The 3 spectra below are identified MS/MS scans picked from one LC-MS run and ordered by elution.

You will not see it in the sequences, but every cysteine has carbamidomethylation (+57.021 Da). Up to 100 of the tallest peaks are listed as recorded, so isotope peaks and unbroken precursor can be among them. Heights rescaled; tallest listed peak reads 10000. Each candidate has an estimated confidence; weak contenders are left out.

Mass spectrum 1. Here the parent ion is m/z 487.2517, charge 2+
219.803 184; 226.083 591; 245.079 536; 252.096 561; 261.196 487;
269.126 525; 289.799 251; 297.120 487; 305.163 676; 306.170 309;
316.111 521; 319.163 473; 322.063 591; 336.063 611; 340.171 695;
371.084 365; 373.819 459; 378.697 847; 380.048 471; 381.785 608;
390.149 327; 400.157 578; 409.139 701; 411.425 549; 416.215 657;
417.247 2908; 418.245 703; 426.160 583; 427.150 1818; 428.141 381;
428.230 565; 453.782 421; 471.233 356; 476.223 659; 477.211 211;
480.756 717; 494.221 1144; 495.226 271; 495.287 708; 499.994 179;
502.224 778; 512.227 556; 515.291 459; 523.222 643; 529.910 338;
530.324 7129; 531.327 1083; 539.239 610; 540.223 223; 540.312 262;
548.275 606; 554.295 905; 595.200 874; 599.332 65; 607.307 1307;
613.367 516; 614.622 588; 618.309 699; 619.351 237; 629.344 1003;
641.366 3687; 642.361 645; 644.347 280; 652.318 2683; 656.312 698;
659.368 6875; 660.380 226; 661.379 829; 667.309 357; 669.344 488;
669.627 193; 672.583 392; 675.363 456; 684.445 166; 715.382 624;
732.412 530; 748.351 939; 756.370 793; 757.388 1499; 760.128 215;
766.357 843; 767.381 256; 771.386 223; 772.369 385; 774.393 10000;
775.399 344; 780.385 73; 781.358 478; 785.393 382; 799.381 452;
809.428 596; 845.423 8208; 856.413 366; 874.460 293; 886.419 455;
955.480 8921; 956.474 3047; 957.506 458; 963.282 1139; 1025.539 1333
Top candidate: QADELIER (99%)
Precursor error: +1.3 ppm; Neutral mass: 972.489 Da
Labelled peaks:
297.12 → b3-H2O
316.11 → int ADE
378.70 → y6-H2O++
417.25 → y3
426.16 → b4-H2O
427.15 → b4-NH3
530.32 → y4
531.33 → y4 13C
539.24 → b5-H2O
540.22 → b5-NH3
641.37 → y5-H2O
652.32 → b6-H2O
659.37 → y5
756.37 → y6-H2O
771.39 → a7
774.39 → y6
775.40 → y6 13C
781.36 → b7-H2O
799.38 → b7
845.42 → y7

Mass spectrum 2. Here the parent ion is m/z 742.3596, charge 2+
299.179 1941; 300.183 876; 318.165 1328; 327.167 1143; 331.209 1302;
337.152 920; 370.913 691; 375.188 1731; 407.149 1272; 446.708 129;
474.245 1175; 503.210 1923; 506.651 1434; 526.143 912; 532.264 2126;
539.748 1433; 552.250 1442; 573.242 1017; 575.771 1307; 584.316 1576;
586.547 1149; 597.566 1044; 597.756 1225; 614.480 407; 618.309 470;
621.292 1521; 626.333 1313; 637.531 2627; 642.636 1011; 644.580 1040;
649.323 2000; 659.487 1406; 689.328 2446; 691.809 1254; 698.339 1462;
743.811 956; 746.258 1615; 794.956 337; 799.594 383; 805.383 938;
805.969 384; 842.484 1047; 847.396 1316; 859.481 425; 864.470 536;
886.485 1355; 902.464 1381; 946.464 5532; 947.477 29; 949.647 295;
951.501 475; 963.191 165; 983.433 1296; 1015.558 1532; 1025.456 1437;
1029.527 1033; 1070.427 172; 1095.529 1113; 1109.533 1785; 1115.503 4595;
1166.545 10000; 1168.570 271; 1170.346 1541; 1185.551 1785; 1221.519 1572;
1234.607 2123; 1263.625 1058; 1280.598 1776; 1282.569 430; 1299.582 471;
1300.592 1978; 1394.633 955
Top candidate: AINAYREQYGIDA (90%)
Precursor error: -3.8 ppm; Neutral mass: 1482.705 Da
Labelled peaks:
318.17 → y3
375.19 → y4
689.33 → b12-NH3++
698.34 → y12-NH3++
946.46 → b8
1109.53 → b9
1166.55 → b10
1185.55 → y10
1282.57 → y11-NH3
1299.58 → y11

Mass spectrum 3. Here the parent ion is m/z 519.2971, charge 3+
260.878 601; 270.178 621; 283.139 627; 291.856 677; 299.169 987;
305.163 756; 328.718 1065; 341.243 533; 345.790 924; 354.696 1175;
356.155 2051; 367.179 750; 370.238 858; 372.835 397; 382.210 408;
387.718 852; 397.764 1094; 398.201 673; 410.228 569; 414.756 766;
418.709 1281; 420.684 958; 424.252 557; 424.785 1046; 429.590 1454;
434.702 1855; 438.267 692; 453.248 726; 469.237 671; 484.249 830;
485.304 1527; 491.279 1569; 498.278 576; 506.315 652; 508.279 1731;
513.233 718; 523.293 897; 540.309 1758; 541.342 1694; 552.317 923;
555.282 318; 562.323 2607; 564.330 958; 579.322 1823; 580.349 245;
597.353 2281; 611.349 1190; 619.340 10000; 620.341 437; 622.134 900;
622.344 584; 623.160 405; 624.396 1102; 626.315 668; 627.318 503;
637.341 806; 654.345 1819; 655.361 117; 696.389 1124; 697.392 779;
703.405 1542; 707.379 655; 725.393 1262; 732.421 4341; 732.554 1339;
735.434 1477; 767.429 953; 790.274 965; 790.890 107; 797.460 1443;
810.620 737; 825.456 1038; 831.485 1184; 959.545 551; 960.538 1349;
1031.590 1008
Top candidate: GAGIGAVAGAVLGAAVSSK (90%)
Precursor error: -2.2 ppm; Neutral mass: 1554.869 Da
Labelled peaks:
270.18 → int VLG
299.17 → b4
491.28 → y5
508.28 → b7-H2O
562.32 → y6
579.32 → b8-H2O
619.34 → y7
620.34 → y7 13C
654.35 → b9
697.39 → a10
707.38 → b10-H2O
725.39 → b10
732.42 → y8
831.49 → y9
959.55 → y11

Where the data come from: Enzyme: trypsin. Acquisition was done on timsTOF Pro.